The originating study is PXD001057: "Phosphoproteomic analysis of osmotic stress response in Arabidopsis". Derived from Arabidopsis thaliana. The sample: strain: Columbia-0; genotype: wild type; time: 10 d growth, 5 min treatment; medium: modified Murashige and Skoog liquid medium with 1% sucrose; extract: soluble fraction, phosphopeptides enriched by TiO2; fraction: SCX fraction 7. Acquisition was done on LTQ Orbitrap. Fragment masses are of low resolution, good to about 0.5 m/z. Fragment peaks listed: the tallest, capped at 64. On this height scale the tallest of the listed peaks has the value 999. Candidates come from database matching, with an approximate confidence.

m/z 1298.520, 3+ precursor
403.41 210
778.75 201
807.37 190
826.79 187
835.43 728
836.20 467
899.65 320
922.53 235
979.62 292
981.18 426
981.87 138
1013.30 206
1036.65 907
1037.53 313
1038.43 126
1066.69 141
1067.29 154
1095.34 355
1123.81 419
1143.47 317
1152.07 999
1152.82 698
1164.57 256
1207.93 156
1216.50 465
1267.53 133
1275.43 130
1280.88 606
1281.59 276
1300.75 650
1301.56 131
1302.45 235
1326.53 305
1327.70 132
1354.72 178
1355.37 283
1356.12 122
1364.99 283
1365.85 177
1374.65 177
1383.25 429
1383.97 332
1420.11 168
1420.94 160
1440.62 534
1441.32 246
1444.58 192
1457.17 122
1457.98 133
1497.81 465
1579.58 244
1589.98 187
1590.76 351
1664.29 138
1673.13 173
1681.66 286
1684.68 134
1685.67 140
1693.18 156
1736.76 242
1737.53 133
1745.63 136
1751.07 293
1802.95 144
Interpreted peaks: no assignments
Peptide call: unknown
Observed mass: 3892.538 Da